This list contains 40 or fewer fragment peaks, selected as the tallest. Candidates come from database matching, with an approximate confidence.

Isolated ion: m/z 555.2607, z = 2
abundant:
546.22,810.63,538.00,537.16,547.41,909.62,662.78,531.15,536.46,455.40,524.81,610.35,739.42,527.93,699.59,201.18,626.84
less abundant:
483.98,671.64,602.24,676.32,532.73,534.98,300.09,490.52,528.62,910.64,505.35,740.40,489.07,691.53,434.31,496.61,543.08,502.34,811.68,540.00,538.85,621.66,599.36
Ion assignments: y4 = 434.31 | y5 +A = 505.35 | y7 +SM(+15.99) = 739.42 | y8 +A = 810.63 | y9 +V = 909.62 | y9^2 = 455.40 | b2 +AE = 201.18 | b3 +V = 300.09 | b7 = 676.32 | p-H2O^2 = 546.22 | y7 13C = 740.40 | y8 13C = 811.68 | y9 13C = 910.64
Candidate sequences: {"AEVASM(+15.99)ASEAK": "99%"}
PTMs: oxidation on M6; Elemental formula: C44H76N12O19S; Theoretical neutral mass: 1108.5070 Da; Matched intensity: 38%; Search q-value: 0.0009

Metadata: Sample origin: Selaginella moellendorffii. Recorded for this sample: run type: fraction series; material: green tissue; extract: native protein extract, size exclusion chromatography; fraction: SEC fraction 03. Proteolysis: trypsin. Acquisition instrument: Orbitrap Fusion Lumos. Fragment masses are of low resolution, good to about 0.5 m/z.